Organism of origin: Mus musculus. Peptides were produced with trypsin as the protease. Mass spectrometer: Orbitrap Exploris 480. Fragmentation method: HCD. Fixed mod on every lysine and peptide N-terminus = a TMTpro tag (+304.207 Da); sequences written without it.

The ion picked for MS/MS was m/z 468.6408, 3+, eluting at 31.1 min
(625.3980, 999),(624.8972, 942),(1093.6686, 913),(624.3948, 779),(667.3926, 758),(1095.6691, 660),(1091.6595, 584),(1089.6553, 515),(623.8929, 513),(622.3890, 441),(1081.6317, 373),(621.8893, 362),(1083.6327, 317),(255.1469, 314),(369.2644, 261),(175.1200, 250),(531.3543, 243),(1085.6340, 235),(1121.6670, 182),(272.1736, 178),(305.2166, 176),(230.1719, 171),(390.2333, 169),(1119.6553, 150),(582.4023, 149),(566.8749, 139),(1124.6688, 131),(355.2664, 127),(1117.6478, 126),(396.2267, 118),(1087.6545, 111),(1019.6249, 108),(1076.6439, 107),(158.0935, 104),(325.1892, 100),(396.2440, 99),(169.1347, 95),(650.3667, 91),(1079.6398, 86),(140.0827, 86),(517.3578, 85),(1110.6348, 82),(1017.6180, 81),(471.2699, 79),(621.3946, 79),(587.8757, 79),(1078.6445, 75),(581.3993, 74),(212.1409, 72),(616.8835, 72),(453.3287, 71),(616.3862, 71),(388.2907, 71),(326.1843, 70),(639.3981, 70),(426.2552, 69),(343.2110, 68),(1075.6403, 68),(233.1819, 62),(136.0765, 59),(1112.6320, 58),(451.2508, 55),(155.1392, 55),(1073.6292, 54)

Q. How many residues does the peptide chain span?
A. 7 residues long.

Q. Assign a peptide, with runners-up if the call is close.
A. KPVQAPR, 98%

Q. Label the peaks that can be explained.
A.
y1-NH3	158.0935
y1	175.1200
y2-NH3	255.1469
y2	272.1736
intact tag	305.2166
y3-NH3	326.1843
y3	343.2110
b1++	369.2644
y4	471.2699
b4++	531.3543
b5++	566.8749
y6-NH3	650.3667
y6	667.3926

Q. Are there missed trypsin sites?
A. The peptide contains none.

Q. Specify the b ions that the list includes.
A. b1, b4 and b5.

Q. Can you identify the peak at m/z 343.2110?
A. m/z 343.2110 is due to y3, that is, the last 3 residues (APR), charge 1+.